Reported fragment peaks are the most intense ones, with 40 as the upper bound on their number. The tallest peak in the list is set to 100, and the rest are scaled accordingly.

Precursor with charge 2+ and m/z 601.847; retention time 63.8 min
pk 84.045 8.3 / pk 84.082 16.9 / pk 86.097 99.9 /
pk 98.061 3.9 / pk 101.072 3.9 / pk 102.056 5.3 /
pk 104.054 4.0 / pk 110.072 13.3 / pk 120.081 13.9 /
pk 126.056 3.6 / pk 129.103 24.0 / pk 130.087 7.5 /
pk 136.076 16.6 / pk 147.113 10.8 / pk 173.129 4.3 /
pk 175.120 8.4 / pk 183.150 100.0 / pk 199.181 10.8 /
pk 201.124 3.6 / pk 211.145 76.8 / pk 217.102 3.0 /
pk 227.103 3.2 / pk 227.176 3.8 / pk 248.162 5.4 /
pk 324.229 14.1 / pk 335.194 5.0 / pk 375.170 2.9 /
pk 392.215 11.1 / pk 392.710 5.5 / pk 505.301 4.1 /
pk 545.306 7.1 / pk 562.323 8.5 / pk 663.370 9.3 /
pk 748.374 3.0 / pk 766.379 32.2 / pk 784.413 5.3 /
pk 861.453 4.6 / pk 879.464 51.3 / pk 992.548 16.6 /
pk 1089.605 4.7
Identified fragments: y1 +K at 147.11 | y2 +T at 248.16 | y3 +S at 335.19 | y4 +G at 392.22 | y5 +L at 505.30 | y6 +G at 562.32 | y7 +T at 663.37 | y8 +C at 766.38 | y9 +I at 879.46 | y10 +I at 992.55 | y11 +P at 1089.61 | y11²⁺ at 545.31 | b2 +IP at 211.15 | b3 +I at 324.23 | y1-H2O at 129.10 | y1-NH3 at 130.09 | y8-H2O at 748.37 | y9-H2O at 861.45 | a2 at 183.15 | int II-CO at 199.18 | int IC at 217.10 | int II at 227.18 | int ICTG at 375.17 | imm. K-NH3 at 84.08 | imm. L/I at 86.10
Interpretation: IPIICTGLGSTK - 99%
Intensity explained: 84% | Cleavages seen: 11 of 11 | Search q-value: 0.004 | Order taken from the database: none

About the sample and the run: The study covers Candidatus Kuenenia stuttgartensis and Candidatus Brocadia sapporoensis. Sample conditions: material: enrichment culture biomass. Digest: trypsin. The fragmentation method was HCD, and the measurements were made on Q Exactive.